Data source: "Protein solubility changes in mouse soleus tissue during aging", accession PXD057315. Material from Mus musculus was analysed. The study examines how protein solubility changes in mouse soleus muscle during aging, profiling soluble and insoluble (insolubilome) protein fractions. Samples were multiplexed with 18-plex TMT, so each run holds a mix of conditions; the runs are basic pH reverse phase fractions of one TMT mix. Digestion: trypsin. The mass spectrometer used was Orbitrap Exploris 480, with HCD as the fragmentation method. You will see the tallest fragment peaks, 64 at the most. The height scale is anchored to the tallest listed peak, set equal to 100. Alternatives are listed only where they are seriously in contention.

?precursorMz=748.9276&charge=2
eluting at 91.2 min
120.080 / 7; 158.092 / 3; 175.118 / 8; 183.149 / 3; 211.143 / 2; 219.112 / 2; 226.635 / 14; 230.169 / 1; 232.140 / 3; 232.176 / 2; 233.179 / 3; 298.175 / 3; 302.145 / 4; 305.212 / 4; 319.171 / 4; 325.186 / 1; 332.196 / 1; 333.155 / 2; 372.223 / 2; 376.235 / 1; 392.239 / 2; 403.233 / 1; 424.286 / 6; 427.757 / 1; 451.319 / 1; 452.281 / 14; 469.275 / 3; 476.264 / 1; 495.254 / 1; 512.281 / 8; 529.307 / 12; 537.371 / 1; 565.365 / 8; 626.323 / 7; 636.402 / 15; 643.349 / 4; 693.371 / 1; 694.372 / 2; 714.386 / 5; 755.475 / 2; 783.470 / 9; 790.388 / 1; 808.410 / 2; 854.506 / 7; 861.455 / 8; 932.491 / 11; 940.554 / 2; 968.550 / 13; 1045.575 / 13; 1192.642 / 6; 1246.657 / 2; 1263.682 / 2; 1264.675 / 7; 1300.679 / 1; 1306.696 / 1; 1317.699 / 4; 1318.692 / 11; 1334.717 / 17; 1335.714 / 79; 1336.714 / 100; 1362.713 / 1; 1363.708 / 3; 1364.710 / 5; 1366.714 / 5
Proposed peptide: (tmtpro)-FLAFANPLSGR (99%)
Chemical formula: C64[13C]7H110N16[15N]2O17; Precursor error: -4.4 ppm; Explained intensity: 39%; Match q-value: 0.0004; From protein: Myozenin-2 (Myoz2, Q9JJW5); Measured neutral mass: 1495.841 Da; Order not fixed by the main ion series: P7-L8
Interpreted peaks: F immonium 120.080; y1-NH3 158.092; y1 175.118; y2 232.140; internal-PLS 298.175; y3-NH3 302.145; intact tag 305.212; y3 319.171; internal-NPL 325.186; internal-LAF 332.196; internal-FAN 333.155; internal-LAFA 403.233; a1 424.286; b1 452.281; y5-NH3 512.281; y5 529.307; a2 537.371; b2 565.365; y6-NH3 626.323; b3 636.402; y6 643.349; y7 714.386; a4 755.475; b4 783.470; b5 854.506; y8 861.455; y9 932.491; a6 940.554; b6 968.550; y10 1045.575